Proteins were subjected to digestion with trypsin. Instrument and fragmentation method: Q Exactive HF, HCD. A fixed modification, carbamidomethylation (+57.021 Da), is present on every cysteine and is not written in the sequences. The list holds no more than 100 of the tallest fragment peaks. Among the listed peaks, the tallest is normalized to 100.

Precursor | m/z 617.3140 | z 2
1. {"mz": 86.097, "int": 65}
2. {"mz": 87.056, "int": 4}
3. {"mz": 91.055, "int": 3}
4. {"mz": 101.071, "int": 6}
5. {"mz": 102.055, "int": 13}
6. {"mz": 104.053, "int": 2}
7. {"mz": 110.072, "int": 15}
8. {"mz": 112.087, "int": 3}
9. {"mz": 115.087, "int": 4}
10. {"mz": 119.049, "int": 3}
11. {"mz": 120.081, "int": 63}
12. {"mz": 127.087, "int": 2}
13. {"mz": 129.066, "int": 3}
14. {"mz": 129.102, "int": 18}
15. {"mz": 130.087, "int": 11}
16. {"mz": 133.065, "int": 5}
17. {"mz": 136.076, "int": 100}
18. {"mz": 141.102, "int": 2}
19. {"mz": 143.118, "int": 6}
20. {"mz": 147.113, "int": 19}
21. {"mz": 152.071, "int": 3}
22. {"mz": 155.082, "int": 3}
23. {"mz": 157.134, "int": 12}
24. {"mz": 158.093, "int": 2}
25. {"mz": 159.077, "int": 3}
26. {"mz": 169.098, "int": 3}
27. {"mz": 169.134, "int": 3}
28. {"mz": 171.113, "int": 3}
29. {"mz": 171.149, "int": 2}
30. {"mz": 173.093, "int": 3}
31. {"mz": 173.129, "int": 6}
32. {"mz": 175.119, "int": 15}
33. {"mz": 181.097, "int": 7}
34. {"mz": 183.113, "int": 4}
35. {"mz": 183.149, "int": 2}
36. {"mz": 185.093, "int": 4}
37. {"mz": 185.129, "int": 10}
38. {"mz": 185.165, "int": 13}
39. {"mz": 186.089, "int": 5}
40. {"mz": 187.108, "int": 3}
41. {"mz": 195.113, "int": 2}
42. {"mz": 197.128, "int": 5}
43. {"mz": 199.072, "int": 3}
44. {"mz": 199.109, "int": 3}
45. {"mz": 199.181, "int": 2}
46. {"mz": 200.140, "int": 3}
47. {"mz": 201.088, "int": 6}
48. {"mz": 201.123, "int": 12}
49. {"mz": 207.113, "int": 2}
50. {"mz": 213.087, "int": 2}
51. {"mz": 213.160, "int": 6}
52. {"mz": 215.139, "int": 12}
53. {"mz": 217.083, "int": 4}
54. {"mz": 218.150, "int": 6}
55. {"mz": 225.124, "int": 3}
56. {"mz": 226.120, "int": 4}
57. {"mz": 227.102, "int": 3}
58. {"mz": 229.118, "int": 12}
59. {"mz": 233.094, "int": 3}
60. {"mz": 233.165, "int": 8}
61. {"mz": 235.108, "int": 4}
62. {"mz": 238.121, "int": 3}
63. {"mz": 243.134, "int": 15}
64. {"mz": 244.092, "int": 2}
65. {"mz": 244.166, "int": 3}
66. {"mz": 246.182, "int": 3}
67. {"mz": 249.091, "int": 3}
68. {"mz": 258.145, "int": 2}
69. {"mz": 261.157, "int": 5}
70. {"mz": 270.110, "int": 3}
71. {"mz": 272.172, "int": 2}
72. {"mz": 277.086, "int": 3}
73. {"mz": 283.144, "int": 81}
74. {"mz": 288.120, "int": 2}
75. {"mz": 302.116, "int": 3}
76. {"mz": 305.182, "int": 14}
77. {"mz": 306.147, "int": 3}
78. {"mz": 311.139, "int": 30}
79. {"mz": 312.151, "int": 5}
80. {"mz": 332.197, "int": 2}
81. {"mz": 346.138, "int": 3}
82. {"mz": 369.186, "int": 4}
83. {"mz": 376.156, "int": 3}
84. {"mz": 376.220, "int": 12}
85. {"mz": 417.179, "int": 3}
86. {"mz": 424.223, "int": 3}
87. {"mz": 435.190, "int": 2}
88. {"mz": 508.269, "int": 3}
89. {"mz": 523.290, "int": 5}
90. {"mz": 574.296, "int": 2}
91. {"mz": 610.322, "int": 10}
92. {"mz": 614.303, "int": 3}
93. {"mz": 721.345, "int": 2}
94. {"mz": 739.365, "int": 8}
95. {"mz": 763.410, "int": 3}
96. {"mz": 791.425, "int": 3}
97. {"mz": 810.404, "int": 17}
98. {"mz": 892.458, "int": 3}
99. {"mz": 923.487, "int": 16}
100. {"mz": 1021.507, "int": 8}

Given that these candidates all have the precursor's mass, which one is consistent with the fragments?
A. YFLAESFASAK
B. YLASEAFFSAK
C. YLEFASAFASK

Answer: A
The number of matched b and y ions is 11 for A, 3 for B and 4 for C.

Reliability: 0.99
Ion assignments: y1 +K = 147.113, y2 +A = 218.150, y3 +S = 305.182, y4 +A = 376.220, y5 +F = 523.290, y6 +S = 610.322, y7 +E = 739.365, y8 +A = 810.404, y9 +L = 923.487, b2 +YF = 311.139, b3 +L = 424.223, y1-H2O = 129.102, y1-NH3 = 130.087, y2-H2O = 200.140, y2-NH3 = 201.123, y7-H2O = 721.345, a2 = 283.144, LA-CO internal = 157.134, AS internal = 159.077, AE-CO internal = 173.093, LA internal = 185.129, ES-H2O internal = 199.072, AE internal = 201.088, SF-CO internal = 207.113, ES internal = 217.083, SF internal = 235.108, AES-H2O internal = 270.110, AES internal = 288.120, SFA internal = 306.147, FLA internal = 332.197, AESF internal = 435.190, imm. L/I = 86.097, imm. E = 102.055, imm. F = 120.081, imm. Y = 136.076